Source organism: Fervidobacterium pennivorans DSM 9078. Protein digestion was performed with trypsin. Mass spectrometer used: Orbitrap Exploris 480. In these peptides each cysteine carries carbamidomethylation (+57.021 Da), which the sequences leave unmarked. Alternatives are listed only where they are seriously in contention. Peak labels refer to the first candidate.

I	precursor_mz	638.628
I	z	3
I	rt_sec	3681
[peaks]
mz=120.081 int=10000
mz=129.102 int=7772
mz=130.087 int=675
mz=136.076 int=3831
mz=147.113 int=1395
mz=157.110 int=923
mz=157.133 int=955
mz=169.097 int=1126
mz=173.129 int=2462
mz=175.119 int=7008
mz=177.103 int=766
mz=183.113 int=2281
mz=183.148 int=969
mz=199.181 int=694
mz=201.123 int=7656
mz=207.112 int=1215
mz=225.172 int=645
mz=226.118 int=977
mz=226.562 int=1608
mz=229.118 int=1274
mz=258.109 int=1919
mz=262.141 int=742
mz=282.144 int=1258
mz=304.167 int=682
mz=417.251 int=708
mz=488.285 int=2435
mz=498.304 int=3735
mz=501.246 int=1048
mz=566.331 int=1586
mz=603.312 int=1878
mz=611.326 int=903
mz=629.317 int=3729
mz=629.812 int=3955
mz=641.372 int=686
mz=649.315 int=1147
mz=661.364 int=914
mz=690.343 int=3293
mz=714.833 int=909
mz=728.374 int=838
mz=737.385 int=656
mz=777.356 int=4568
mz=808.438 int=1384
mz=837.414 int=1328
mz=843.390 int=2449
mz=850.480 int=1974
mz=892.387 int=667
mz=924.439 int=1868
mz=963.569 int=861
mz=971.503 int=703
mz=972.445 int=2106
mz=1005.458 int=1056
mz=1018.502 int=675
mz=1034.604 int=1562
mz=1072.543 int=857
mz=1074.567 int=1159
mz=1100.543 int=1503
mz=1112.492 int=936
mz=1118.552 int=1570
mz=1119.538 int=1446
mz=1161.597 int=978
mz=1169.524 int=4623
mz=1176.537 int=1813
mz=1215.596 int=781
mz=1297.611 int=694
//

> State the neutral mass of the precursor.
The neutral mass is 1912.862 Da, from (m/z − 1.00728) × 3.

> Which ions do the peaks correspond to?
175.119 is y1 +R, 304.167 is y2 +E, 417.251 is y3 +L, 488.285 is y4 +A, 603.312 is y5 +D, 690.343 is y6 +S, 837.414 is y7 +F, 924.439 is y8 +S, 1112.492 is y10 +GM, 1169.524 is y11 +G, 1297.611 is y12 +K, 649.315 is y12++, 714.833 is y13++ +M, 843.390 is y16++ +AAD, 229.118 is b2 +EV, 157.110 is y1-H2O, 282.144 is b3-H2O, 972.445 is b10-H2O, 201.123 is a2, 258.109 is internal-AAD, 120.081 is imm(F)

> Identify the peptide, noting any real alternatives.
- EVAADMKGGMSFSDALER, 0.99

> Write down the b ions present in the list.
b2.

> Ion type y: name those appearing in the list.
y1, y2, y3, y4, y5, y6, y7, y8, y10, y11, y12, y13 and y16.

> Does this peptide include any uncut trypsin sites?
1 (after K7).

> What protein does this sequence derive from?
Type II secretory pathway, component PulF (Ferpe_1670, H9UDY5), residues 118 to 135.